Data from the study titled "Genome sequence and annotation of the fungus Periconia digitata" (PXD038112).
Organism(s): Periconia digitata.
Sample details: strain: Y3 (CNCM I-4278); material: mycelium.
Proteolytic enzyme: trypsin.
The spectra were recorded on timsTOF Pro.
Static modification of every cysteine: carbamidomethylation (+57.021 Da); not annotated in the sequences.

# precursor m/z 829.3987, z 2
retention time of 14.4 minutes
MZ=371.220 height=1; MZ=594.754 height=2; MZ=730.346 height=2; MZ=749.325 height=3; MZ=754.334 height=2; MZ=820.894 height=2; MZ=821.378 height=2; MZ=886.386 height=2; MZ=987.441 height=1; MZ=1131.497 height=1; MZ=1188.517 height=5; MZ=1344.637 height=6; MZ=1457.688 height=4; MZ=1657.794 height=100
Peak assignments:
* 749.325 = y7
* 886.386 = y8 +H
* 987.441 = y9 +T
* 1131.497 = y11 +GS
* 1188.517 = y12 +G
* 594.754 = y12^2+
* 1457.688 = y15 +LGV
* 820.894 = precursor-NH3^2+
* 1657.794 = precursor
Interpretation: SILGVGGSTHGNSMGQR
Confidence: fairly confident
Formula: C66H112N24O24S | Monoisotopic mass: 1656.8002 Da | Explained intensity: 90% | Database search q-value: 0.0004 | Protein: WSC domain-containing protein (PDIGIT_LOCUS10898, A0A9W4UP33) | Precursor neutral mass: 1656.783 Da | Cleavage: one end was not made by the enzyme | Order taken from the database: S1-I2, L3-V5, G7-S8, G11-R17